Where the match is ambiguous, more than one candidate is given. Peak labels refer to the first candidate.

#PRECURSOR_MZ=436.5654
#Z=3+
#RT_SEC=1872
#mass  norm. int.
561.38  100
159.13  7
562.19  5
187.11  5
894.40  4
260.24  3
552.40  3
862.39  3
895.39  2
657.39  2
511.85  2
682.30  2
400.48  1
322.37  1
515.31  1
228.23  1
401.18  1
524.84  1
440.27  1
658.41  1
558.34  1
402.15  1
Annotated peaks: 260.24: y2 +IK, 682.30: y6, 894.40: y8 +PN[Deamidated], 511.85: y9^2 +K, 561.38: y10^2 +V, 187.11: b2 +SV, 552.40: y10-H2O^2, 159.13: a2, 895.39: y8 isotope
Likeliest peptide: SVVKPN[Deamidated]SYGDIK (very likely, 90%)
Modified residues: deamidation on N6; Chemical formula: C58H94N14O20; Calculated mass: 1306.6769 Da; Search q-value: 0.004; Protein: Outer membrane porin F (oprF, Q88L46)

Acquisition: The sample was sourced from Pseudomonas putida KT2440. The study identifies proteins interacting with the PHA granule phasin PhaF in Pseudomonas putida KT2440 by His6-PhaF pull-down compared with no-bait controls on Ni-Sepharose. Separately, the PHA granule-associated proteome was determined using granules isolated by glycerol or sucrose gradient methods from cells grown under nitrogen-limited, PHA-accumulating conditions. Sample conditions: strain: KT2440; material: PHA granules; medium: M63 nitrogen-limited minimal medium with 15 mM sodium octanoate; time: 24 hours; extract: sucrose gradient granule isolation. Enzyme: trypsin. The mass spectrometer used was LTQ Orbitrap Velos, with CID as the fragmentation method. Expect fragment mass errors of up to 0.5 m/z.